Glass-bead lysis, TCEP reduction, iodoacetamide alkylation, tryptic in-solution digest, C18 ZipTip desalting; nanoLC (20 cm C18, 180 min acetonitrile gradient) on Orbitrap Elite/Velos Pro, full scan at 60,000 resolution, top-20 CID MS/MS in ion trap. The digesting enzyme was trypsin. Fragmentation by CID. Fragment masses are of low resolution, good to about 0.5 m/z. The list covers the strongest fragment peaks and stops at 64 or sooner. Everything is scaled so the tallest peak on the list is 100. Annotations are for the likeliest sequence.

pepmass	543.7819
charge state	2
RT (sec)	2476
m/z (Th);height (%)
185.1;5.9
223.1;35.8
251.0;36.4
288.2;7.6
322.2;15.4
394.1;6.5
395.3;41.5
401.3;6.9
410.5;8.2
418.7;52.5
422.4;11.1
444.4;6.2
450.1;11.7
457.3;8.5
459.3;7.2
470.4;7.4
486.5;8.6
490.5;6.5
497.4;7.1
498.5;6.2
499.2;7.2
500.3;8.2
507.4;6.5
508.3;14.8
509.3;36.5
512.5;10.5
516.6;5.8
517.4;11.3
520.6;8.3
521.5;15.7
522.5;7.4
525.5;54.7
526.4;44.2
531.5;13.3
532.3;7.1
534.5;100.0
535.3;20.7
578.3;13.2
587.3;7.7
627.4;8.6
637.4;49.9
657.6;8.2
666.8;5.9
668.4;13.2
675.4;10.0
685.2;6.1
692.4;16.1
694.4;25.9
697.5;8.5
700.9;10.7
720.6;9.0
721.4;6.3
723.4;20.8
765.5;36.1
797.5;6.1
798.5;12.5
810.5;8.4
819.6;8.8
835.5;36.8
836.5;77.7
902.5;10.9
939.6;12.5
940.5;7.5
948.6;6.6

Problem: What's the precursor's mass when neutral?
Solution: 1085.549 Da = 2 × (m/z − 1.00728).

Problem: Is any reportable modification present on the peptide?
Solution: Yes, the peptide has a heavy SILAC label on R9.

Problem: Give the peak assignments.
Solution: {"y1": 185.1, "a2": 223.1, "b2": 251.0, "b3": 322.2, "y3": 395.3, "y7^2": 418.7, "b4": 450.1, "y8^2": 500.3, "y4": 509.3, "precursor-18^2": 534.5, "b5": 578.3, "y5": 637.4, "b6": 692.4, "y6": 765.5, "y7": 836.5, "b8": 902.5}

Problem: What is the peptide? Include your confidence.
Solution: SYAQQNPLR[Label:13C(6)15N(4)] 99%